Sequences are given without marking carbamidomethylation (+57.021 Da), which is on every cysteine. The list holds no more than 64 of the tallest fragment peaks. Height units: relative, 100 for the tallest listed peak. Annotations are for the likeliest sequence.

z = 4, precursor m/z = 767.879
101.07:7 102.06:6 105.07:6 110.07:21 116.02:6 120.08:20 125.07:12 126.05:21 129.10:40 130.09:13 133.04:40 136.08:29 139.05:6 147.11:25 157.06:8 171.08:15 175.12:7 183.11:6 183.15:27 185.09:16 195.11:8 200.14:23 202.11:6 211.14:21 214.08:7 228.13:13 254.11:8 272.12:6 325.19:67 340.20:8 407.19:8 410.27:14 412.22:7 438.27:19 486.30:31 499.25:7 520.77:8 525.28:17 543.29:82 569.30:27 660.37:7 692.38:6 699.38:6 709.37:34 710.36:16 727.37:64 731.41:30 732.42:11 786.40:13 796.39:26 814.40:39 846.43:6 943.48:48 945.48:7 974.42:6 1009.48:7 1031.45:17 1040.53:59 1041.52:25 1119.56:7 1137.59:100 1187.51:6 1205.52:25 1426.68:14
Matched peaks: y1 = 147.11; y5 = 486.30; y7 = 660.37; y8 = 731.41; y9 = 846.43; y10 = 943.48; y11 = 1040.53; y11++ = 520.77; y12 = 1137.59; y12++ = 569.30; b5 = 543.29; b7 = 727.37; b8 = 814.40; b10 = 1031.45; b12 = 1205.52; y1-H2O = 129.10; y1-NH3 = 130.09; b5-H2O = 525.28; b7-H2O = 709.37; b8-H2O = 796.39; b12-H2O = 1187.51; a7 = 699.38; int PL-CO = 183.15; int SP = 185.09; int PP = 195.11; int LN-CO = 200.14; int PL = 211.14; int LN = 228.13; int SSP-H2O = 254.11; int SSP = 272.12; int PLN = 325.19; int PGGK = 340.20; int PPPD = 407.19; int SPLN = 412.22; int PLNI = 438.27; Imm-C(cam) = 133.04
Best match: [Acetyl]-IRGSSPSSCGSSPLNITSTPPPDASSPGGKK
Chance of being right: 0.40
Could also be: none in contention
Observed mass: 3067.487 Da

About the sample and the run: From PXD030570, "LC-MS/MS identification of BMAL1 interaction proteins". The specimen is from Homo sapiens. Proteins were subjected to digestion with trypsin. Acquired on Q Exactive with HCD.